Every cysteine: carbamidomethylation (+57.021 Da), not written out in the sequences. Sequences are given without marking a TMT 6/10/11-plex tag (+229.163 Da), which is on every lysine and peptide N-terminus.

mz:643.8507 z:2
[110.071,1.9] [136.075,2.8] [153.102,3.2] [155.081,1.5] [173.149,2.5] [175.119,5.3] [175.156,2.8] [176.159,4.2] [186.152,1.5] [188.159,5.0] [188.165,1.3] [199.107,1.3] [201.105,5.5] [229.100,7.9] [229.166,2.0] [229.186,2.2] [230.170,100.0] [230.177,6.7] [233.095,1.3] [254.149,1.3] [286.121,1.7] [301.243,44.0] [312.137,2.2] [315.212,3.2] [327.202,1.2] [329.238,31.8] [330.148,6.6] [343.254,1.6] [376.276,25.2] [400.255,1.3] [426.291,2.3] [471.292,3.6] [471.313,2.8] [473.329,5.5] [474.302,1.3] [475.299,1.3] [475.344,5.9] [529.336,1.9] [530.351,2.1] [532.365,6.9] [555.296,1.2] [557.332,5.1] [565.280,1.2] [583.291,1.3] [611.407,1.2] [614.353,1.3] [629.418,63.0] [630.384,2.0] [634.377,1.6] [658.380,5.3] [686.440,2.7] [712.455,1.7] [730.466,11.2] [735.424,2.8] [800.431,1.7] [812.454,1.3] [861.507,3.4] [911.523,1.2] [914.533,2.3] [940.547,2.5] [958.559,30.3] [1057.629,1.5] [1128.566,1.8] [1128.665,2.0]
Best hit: IQYTVYDR, high, 90%
Mods: only the fixed ones | Calculated monoisotopic mass: 1285.6869 Da | Cleavages seen: 5 of 7 | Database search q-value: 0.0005 | Precursor neutral mass: 1285.687 Da | Residues the ladder does not order: V5-D7
Peaks accounted for: 230.170 [intact tag], 175.119 [y1], 136.075 [Y immonium], 471.313 [b2], 735.424 [b4], 634.377 [b3], 343.254 [b1]

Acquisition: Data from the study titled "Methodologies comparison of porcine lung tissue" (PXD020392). Sampled organism(s): Sus scrofa domesticus. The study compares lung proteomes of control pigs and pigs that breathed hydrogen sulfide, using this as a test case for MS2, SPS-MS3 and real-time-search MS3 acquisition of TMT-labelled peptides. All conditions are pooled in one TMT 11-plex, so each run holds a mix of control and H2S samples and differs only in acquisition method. Recorded for this sample: material: lung tissue; tmt mix: control and hydrogen sulfide inhalation lung samples; fraction: fraction 4. Peptides were produced with trypsin as the protease. Instrument: Orbitrap Fusion Lumos; fragmentation: HCD.